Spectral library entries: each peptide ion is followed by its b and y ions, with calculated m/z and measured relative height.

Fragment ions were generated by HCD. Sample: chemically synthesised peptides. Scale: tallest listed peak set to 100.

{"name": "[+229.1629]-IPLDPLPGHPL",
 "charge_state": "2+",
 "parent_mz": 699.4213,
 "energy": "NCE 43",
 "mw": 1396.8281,
 "peak_list": [[343.254,100,"b1"],[668.418,69,"b4"],[229.155,62,"y2"],[520.288,12,"y5"],[423.229,10,"y8^2"],[878.555,10,"b6"],[553.391,9,"b3"],[366.214,6,"y3"],[765.471,6,"b5"],[440.307,5,"b2"],[1032.629,3,"b8"],[730.425,2,"y7"]]}

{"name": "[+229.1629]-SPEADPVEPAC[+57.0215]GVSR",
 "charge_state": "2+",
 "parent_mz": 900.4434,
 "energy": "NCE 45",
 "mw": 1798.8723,
 "peak_list": [[729.362,100,"b5"],[746.361,94,"y7"],[317.202,89,"b1"],[1071.525,76,"y10"],[175.119,54,"y1"],[543.298,40,"b3"],[418.241,19,"y4"],[614.335,16,"b4"],[1054.525,13,"b8"],[262.151,12,"y2"],[578.271,10,"y5"],[826.414,7,"b6"],[875.404,6,"y8"],[361.219,5,"y3"],[649.309,5,"y6"],[925.483,5,"b7"],[414.255,3,"b2"],[974.472,3,"y9"]]}

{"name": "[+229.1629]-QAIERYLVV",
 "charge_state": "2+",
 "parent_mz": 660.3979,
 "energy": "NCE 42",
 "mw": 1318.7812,
 "peak_list": [[542.350,100,"b3"],[414.250,91,"b5^2"],[429.266,88,"b2"],[358.229,66,"b1"],[671.393,47,"b4"],[330.239,45,"y3"],[552.324,38,"b7^2"],[962.567,34,"y8"],[649.403,31,"y5"],[481.787,29,"y8^2"],[495.782,28,"b6^2"],[217.155,19,"y2"],[601.858,15,"b8^2"],[891.530,12,"y7"],[778.446,8,"y6"],[118.086,6,"y1"],[827.494,4,"b5"],[1103.641,4,"b7"],[990.557,2,"b6"]]}

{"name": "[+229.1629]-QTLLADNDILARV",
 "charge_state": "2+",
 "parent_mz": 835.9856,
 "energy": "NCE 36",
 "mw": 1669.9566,
 "peak_list": [[571.393,100,"y5"],[800.462,73,"y7"],[1100.578,73,"b8"],[358.229,65,"b1"],[572.361,50,"b3"],[459.276,49,"b2"],[685.445,49,"b4"],[871.509,47,"b6"],[1313.742,32,"y12"],[1099.611,29,"y10"],[986.527,28,"y9"],[777.446,26,"b12^2"],[756.482,24,"b5"],[1212.695,19,"y11"],[1213.663,19,"b9"],[458.309,12,"y4"],[915.489,11,"y8"],[345.224,9,"y3"],[274.187,7,"y2"],[985.552,5,"b7"],[1397.784,5,"b11"],[118.086,4,"y1"],[1326.747,3,"b10"]]}

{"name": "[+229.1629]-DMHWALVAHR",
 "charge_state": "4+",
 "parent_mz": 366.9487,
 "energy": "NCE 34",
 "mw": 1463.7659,
 "peak_list": [[435.710,100,"b5^2"],[383.215,81,"y3"],[613.297,70,"b3"],[400.192,65,"b4^2"],[175.119,56,"y1"],[345.197,53,"b1"],[312.178,39,"y2"],[476.238,37,"b2"],[482.283,29,"y4"],[307.152,21,"b3^2"],[156.593,15,"y2^2"],[666.405,11,"y6"],[595.367,10,"y5"],[492.252,9,"b6^2"],[192.111,8,"y3^2"],[241.645,2,"y4^2"],[852.484,2,"y7"],[870.413,2,"b5"]]}

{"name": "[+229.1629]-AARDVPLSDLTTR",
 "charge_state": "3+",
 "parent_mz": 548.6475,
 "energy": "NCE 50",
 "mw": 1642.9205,
 "peak_list": [[322.190,100,"b4^2"],[175.119,80,"y1"],[490.298,68,"y4"],[301.207,45,"b1"],[577.822,45,"b9^2"],[372.244,38,"b2"],[264.676,35,"b3^2"],[902.494,25,"y8"],[692.357,23,"y6"],[371.724,20,"b5^2"],[276.167,15,"y2"],[420.250,15,"b6^2"],[805.441,15,"y7"],[643.372,14,"b4"],[377.214,11,"y3"],[476.793,9,"b7^2"],[605.325,9,"y5"],[520.309,8,"b8^2"],[1001.563,8,"y9"],[1154.637,8,"b9"],[528.346,6,"b3"],[742.441,3,"b5"],[1116.589,3,"y10"],[839.494,2,"b6"]]}

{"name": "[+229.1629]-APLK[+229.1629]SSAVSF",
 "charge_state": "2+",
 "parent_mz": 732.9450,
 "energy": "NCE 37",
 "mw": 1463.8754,
 "peak_list": [[557.355,100,"b7^2"],[301.207,59,"b1"],[521.837,54,"b6^2"],[1164.683,50,"y9"],[606.889,49,"b8^2"],[650.405,24,"b9^2"],[478.321,11,"b5^2"],[954.546,11,"y7"],[511.344,9,"b3"],[253.118,8,"y2"],[166.086,5,"y1"],[1113.703,5,"b7"],[398.260,4,"b2"],[868.602,3,"b4"],[1042.666,3,"b6"],[1067.630,3,"y8"],[582.845,1,"y9^2"],[1212.772,1,"b8"]]}

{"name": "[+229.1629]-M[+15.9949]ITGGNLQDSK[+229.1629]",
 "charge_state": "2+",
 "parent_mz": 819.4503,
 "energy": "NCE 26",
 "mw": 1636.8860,
 "peak_list": [[463.308,100,"y2"],[1175.593,43,"b9"],[1148.611,29,"y9"],[377.206,14,"b1"],[490.290,14,"b2"],[1047.563,14,"y8"]]}

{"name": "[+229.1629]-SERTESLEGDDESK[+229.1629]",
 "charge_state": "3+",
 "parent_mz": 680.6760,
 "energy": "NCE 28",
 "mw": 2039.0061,
 "peak_list": [[667.325,100,"b10^2"],[724.839,70,"b11^2"],[581.301,50,"b8^2"],[707.377,42,"y4"],[592.350,32,"y3"],[463.308,19,"y2"],[416.722,17,"b5^2"],[789.360,17,"b12^2"],[879.426,14,"y6"],[376.276,8,"y1"],[516.780,6,"b7^2"],[460.238,5,"b6^2"],[609.812,5,"b9^2"],[446.245,4,"b2"],[797.892,4,"y12^2"],[1008.468,4,"y7"],[301.677,3,"b3^2"],[352.200,3,"b4^2"],[832.876,3,"b13^2"],[1208.584,3,"y9"],[317.202,2,"b1"],[504.738,2,"y7^2"],[822.404,2,"y5"],[862.413,2,"y13^2"]]}

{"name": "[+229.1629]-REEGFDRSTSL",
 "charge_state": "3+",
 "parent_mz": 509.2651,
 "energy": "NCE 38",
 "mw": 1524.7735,
 "peak_list": [[482.240,100,"b6^2"],[132.102,51,"y1"],[219.134,44,"y2"],[322.682,42,"b3^2"],[563.315,26,"y5"],[882.432,21,"y8"],[258.161,17,"b2^2"],[678.342,16,"y6"],[193.639,15,"b1^2"],[424.727,11,"b5^2"],[351.193,9,"b4^2"],[825.410,8,"y7"],[1011.474,5,"y9"],[560.291,4,"b7^2"],[654.331,3,"b9^2"],[963.473,3,"b6"],[1140.517,3,"y10"],[320.182,2,"y3"],[386.271,2,"b1"],[407.214,2,"y4"],[413.209,2,"y7^2"],[515.314,2,"b2"],[603.807,2,"b8^2"],[282.161,1,"y5^2"]]}

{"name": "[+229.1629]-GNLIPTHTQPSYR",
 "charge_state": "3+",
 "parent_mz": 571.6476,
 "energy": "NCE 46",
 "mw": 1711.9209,
 "peak_list": [[401.235,100,"b2"],[514.319,91,"b3"],[627.403,35,"b4"],[175.119,25,"y1"],[522.267,25,"y4"],[751.373,18,"y6"],[287.192,8,"b1"],[650.326,7,"y5"],[1086.533,6,"y9"],[888.432,5,"y7"],[338.182,4,"y2"],[825.503,4,"b6"],[989.480,3,"y8"],[425.214,2,"y3"],[444.720,2,"y7^2"]]}

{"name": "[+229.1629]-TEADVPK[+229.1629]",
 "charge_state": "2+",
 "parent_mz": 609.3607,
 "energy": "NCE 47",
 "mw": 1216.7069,
 "peak_list": [[646.325,100,"b4"],[473.328,74,"y2"],[376.276,23,"y1"],[460.260,21,"b2"],[331.218,13,"b1"],[572.397,12,"y3"],[745.393,10,"b5"],[531.298,8,"b3"]]}